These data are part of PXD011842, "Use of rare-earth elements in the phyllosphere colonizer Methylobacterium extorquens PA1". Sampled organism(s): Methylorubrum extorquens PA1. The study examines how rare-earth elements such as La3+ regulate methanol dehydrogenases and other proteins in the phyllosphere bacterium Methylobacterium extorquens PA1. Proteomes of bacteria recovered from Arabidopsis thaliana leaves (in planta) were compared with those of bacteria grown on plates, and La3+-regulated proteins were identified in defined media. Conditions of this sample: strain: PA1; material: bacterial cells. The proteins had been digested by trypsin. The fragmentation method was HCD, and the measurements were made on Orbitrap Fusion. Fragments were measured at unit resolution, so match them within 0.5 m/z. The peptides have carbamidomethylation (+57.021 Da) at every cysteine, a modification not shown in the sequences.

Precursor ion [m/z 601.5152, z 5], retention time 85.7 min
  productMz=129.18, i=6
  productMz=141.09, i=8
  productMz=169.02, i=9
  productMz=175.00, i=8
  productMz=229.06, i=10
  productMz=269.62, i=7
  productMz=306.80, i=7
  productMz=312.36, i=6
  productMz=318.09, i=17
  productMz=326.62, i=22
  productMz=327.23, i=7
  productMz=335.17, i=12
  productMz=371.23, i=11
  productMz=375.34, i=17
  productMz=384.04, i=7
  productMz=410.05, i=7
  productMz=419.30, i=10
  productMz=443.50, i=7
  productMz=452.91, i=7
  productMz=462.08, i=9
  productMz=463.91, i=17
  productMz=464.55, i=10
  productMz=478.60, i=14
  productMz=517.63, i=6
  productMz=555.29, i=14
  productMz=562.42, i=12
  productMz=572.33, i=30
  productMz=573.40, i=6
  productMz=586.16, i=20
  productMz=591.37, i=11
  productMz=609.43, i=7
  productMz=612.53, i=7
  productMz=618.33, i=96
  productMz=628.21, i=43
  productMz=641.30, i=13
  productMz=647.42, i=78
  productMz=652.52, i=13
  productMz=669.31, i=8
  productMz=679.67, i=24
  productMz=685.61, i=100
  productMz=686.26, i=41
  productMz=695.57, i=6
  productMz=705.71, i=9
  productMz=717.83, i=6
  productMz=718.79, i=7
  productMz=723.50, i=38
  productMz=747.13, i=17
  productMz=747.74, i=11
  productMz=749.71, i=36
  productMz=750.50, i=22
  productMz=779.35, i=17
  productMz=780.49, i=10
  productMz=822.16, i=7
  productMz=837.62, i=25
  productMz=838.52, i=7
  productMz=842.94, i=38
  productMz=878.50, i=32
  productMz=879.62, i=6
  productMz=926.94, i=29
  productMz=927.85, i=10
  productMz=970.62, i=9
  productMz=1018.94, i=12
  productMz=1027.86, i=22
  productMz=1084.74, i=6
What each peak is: 306.80 (y5²⁺), 335.17 (b6²⁺), 384.04 (b7²⁺), 419.30 (b8²⁺), 443.50 (b4), 478.60 (y8²⁺), 562.42 (y13³⁺), 572.33 (b5), 573.40 (b5+i), 586.16 (y14³⁺), 612.53 (y5), 618.33 (y15³⁺), 628.21 (y10²⁺), 647.42 (y16³⁺), 669.31 (b6), 685.61 (y17³⁺ or y11²⁺), 723.50 (y18³⁺), 747.13 (y19³⁺), 749.71 (y12²⁺), 779.35 (y20³⁺), 837.62 (b8), 838.52 (b8+i), 842.94 (y13²⁺), 926.94 (y15²⁺), 1018.94 (y17-H2O²⁺), 1027.86 (y17²⁺)
Putative peptide: NGDREPPALDSPAWKDWLLTELARPR
P(correct): 99%
Lower-ranked matches: n/a
Molecular formula: C134H207N39O40
Share of listed intensity explained: 61%
Cleavages seen: 14 of 25
From protein: Phosphoenolpyruvate carboxylase (ppc, A0A1S1P929)
Residues: 429-454